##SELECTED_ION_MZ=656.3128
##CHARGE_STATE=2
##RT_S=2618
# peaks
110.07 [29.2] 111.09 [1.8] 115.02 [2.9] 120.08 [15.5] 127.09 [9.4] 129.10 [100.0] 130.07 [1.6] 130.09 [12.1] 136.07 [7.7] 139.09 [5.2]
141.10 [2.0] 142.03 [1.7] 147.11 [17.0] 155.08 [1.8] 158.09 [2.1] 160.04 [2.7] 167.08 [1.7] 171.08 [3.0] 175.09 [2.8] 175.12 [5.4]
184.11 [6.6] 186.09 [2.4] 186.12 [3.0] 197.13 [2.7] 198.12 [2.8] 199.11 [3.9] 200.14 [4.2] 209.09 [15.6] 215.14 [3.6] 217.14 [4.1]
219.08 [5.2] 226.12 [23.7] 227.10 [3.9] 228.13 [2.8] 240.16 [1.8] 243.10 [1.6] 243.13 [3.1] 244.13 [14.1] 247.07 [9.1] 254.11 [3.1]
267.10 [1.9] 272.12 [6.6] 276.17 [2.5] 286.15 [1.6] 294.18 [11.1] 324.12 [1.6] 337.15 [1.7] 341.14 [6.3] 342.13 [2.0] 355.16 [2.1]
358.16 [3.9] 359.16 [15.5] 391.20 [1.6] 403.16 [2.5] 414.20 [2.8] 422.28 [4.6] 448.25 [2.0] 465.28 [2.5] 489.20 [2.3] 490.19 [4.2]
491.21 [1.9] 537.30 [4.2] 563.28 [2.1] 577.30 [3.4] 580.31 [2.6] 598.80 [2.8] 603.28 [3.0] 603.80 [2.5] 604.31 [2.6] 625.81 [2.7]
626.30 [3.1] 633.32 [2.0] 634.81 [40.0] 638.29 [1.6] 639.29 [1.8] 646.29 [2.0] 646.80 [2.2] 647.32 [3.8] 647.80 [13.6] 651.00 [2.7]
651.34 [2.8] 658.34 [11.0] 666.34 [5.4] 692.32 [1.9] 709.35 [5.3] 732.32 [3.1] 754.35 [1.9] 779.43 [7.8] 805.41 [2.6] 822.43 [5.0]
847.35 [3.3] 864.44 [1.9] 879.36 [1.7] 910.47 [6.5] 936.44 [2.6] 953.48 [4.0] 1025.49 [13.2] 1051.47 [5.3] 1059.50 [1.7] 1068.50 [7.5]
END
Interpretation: DKDMLEDK[Carbamyl]FK (prob. 90%)
PTMs: carbamylation on K8
Elemental formula: C56H90N14O20S
Error: -5.0 ppm
Intensity explained: 49%
Bonds covered: 9 of 9
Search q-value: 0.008
Protein's organism: Homo sapiens
Neutral mass: 1310.611 Da
Order taken from the database: none
Ion assignments: 129.10 y1-H2O, 226.12 b2-H2O, 147.11 y1, 359.16 b3, 120.08 F immonium, 244.13 b2, 647.80 precursor-NH3++, 130.09 y1-NH3, 294.18 y2, 1068.50 y8, 341.14 b3-H2O, 709.35 y5, 1051.47 y8-NH3, 822.43 y6, 490.19 b4, 953.48 y7, 358.16 int. LED, 227.10 b2-NH3, 847.35 b7, 732.32 b6, 603.28 b5, 598.80 y9++, 936.44 y7-NH3, 580.31 y4, 805.41 y6-NH3, 276.17 y2-H2O, 465.28 y3, 489.20 int. DMLE, 563.28 y4-NH3, 448.25 y3-NH3, 692.32 y5-NH3

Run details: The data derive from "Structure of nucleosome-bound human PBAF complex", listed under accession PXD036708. Sample organism: Homo sapiens. For digestion, trypsin was used. MS2 spectra: HCD, acquired on Q Exactive.